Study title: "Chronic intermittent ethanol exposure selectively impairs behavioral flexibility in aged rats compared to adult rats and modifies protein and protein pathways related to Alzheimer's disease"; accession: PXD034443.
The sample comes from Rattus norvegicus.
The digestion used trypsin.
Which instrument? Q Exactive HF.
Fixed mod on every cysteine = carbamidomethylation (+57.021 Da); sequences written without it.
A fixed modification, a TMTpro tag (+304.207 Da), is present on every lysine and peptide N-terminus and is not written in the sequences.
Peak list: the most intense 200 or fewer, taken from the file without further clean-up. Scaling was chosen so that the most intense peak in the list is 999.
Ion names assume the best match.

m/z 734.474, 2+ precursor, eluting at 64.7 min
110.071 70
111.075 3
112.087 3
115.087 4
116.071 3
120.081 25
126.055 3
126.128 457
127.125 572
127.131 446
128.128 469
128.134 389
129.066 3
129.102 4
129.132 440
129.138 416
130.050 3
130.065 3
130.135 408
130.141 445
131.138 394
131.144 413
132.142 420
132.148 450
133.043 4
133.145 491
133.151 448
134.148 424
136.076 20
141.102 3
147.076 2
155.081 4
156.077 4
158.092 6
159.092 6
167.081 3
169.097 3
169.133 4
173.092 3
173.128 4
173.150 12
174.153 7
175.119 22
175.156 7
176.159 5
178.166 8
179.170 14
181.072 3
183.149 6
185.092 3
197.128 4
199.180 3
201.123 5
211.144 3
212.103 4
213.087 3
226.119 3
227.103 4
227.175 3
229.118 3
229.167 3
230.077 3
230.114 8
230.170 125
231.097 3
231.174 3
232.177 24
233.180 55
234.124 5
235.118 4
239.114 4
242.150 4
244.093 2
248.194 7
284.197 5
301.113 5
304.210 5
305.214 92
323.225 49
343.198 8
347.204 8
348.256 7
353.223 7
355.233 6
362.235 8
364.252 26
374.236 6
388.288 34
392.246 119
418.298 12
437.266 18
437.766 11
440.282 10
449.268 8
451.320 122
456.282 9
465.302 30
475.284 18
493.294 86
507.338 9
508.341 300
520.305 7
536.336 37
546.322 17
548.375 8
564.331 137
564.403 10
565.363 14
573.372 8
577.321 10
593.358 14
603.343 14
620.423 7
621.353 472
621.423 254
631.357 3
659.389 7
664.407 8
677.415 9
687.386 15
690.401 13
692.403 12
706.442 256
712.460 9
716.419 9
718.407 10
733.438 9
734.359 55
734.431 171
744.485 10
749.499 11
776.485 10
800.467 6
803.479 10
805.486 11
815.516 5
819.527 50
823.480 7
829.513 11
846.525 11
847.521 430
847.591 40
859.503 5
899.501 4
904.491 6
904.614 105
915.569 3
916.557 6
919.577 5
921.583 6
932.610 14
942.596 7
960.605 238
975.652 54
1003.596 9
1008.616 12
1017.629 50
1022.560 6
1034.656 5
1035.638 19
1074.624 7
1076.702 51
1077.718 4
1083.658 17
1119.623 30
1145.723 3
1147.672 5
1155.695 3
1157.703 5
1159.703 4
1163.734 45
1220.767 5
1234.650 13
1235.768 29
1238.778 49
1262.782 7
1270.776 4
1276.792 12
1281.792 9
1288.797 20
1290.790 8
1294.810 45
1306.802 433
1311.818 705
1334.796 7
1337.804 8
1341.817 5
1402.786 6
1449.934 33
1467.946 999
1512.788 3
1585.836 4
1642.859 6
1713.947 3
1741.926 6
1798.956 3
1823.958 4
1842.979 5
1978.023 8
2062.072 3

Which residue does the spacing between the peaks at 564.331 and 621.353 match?
Difference 57.022, in line with glycine (G) (residue mass 57.021).

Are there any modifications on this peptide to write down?
The answer is no.

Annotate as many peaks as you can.
y1 = 451.320, y2 = 508.341, y3 = 621.423, y5 = 847.591, y6 = 904.614, y7 = 975.652, y8 = 1076.702, b1 = 392.246, b2 = 493.294, b3 = 564.331, b4 = 621.353, b6 = 847.521, b7 = 960.605, b8 = 1017.629, b2-H2O = 475.284, b3-H2O = 546.322, b4-H2O = 603.343, b5-H2O = 716.419, b6-H2O = 829.513, b7-H2O = 942.596, a1 = 364.252, a2 = 465.302, a3 = 536.336, a4 = 593.358, a6 = 819.527, a7 = 932.610, p = 1467.946, internal AG = 129.066, internal TA-H2O = 155.081, internal TA = 173.092, internal LI-CO = 199.180, internal TAG-H2O = 212.103, internal LI = 227.175, internal TAG = 230.114, internal AGL = 242.150, internal GLI = 284.197, internal TAGL = 343.198, internal AGLI = 355.233, cleaved tag = 305.214, reporter = 126.128, reporter = 127.125, reporter = 127.131, reporter = 128.128, reporter = 128.134, reporter = 129.132, reporter = 129.138, reporter = 130.135, reporter = 130.141, reporter = 131.138, reporter = 131.144, reporter = 132.142, reporter = 132.148, reporter = 133.145, reporter = 133.151, reporter = 134.148

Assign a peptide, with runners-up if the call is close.
  STAGLIIGK (confidence 0.99)

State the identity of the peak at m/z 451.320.
The identity of the m/z 451.320 peak is y1: the last residue (K), charge 1+.

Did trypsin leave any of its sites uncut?
None were missed.